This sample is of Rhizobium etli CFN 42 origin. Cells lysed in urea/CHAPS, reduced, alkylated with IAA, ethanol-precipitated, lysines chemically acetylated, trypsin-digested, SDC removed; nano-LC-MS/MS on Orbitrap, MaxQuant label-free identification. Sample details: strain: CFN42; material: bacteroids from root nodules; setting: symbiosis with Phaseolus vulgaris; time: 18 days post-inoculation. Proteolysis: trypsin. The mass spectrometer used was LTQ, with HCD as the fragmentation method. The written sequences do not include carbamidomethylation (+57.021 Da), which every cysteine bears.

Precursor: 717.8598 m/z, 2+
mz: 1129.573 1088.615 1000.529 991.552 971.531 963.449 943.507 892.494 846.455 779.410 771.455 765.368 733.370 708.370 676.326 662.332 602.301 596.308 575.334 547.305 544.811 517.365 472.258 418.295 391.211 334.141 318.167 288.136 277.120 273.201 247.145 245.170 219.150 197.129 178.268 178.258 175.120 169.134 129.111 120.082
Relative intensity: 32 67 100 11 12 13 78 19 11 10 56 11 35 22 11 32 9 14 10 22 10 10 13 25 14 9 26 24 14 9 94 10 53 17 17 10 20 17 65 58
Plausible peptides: {"ASFEGPLADLCVR": "very high"}
PTMs: only the fixed ones | Chemical formula: C62H99N17O20S | Monoisotopic mass: 1433.6973 Da | Mass error: +5.4 ppm | Order not shown by the fragments: A1-F3, L10-V12
Identified fragments:
175.120 → y1+
547.305 → y4+
662.332 → y5+
733.370 → y6+
846.455 → y7+
943.507 → y8+
472.258 → y8++
1000.529 → y9+
1129.573 → y10+
288.136 → b3-H2O+
334.141 → FEG internal
120.082 → F immonium